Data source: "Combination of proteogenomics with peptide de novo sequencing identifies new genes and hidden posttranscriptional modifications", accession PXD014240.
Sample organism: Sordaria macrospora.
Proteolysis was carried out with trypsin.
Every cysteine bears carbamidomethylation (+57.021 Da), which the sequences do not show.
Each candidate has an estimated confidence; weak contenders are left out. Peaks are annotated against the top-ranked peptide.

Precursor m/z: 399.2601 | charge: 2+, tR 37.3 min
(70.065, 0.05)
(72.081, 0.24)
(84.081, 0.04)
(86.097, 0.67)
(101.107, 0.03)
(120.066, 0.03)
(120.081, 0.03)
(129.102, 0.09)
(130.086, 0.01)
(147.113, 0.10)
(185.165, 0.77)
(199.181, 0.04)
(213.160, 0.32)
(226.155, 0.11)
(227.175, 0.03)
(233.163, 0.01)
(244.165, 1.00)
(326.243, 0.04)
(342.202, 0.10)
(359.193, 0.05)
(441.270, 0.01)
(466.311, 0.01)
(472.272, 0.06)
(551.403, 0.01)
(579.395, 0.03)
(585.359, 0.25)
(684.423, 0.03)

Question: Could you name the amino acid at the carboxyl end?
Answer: Lysine (K)

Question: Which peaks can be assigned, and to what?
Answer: 147.113: y_1, 244.165: y_2, 359.193: y_3, 472.272: y_4, 585.359: y_5, 684.423: y_6, 213.160: b_2, 326.243: b_3, 129.102: y_1-H2O, 130.086: y_1-NH3, 226.155: y_2-H2O, 185.165: a_2, 199.181: II-CO internal, 227.175: II internal, 342.202: IID internal, 441.270: VIID internal, 70.065: immonium P, 72.081: immonium V, 84.081: immonium K-NH3, 86.097: immonium L/I, 101.107: immonium K

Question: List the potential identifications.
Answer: {"LVIIDPK": "99%"}